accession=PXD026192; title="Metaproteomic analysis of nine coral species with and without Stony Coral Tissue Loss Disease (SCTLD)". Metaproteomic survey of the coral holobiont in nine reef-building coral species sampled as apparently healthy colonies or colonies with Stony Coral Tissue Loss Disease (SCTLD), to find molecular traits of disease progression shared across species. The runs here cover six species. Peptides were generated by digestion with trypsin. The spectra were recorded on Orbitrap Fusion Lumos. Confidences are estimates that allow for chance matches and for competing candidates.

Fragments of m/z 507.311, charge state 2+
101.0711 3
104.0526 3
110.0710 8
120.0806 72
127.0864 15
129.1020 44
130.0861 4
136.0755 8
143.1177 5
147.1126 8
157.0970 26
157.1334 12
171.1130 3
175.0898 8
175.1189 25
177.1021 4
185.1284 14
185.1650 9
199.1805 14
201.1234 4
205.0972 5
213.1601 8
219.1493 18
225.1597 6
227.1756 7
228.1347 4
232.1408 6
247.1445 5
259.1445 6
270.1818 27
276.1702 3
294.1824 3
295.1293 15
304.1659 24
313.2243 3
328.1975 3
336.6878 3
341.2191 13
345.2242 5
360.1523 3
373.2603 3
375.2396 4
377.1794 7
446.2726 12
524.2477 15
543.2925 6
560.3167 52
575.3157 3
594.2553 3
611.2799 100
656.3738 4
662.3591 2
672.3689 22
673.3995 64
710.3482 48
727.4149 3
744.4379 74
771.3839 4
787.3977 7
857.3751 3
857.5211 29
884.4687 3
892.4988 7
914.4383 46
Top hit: GVIAINTLGR (confidence 0.50); alternatively GVLAINTLGR (confidence 0.50)
Fragment assignments, taking the likeliest candidate: a2 = 129.1020; internal-LG-CO = 143.1177; b2 = 157.0970; internal-IA-CO = 157.1334; internal-LG = 171.1130; y1 = 175.1189; internal-IA = 185.1284; internal-VI-CO = 185.1650; internal-VI = 213.1601; internal-IN = 228.1347; y2 = 232.1408; b3 = 270.1818; a4 = 313.2243; y3-NH3 = 328.1975; b4 = 341.2191; y3 = 345.2242; y4 = 446.2726; y5-NH3 = 543.2925; y5 = 560.3167; y6-NH3 = 656.3738; y6 = 673.3995; y7-NH3 = 727.4149; y7 = 744.4379; y8 = 857.5211